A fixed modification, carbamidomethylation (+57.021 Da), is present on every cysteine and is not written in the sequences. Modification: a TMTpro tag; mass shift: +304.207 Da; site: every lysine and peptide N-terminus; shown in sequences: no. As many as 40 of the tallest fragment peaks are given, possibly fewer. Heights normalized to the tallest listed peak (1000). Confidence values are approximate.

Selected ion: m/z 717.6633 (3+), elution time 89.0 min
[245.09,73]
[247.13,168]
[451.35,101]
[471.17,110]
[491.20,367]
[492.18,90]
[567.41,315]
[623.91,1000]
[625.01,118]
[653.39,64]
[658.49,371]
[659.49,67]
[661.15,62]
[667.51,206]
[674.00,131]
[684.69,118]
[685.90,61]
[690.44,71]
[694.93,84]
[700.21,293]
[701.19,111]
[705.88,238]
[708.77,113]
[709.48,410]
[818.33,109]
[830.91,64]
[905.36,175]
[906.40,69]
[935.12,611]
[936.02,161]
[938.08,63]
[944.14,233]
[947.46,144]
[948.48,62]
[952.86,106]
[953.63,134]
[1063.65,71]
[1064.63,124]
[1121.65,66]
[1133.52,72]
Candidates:
1. NDYSYWLSTPEPM(+15.99)PM, likely
2. NDYSYWLSTPEP(+15.99)MPM, long shot
Too few site-determining ions to place the modification firmly.
Measured neutral mass: 2149.968 Da
Assigned peaks, assuming the first: 247.13 y2; 491.20 y4; 492.18 y4+i; 567.41 b6²⁺; 623.91 b7²⁺; 658.49 b8-H2O²⁺; 667.51 b8²⁺; 708.77 b9-H2O²⁺; 818.33 y7; 830.91 b11²⁺; 905.36 y8; 906.40 y8+i; 944.14 b13-H2O²⁺; 947.46 b5; 948.48 b5+i; 952.86 b13²⁺; 1133.52 b6

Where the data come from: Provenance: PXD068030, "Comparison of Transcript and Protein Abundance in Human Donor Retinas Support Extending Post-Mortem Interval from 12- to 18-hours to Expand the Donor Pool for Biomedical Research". The biological material was derived from Homo sapiens. Conditions of this sample: material: retina (macular punch inferior to fovea); mixed in multiplex: post-mortem interval 12 h and 18 h, 7 donors; fraction: high pH fraction 23% acetonitrile. The digest was prepared with trypsin. Run on Orbitrap Eclipse, fragmented with CID. Fragment masses are of low resolution, good to about 0.5 m/z.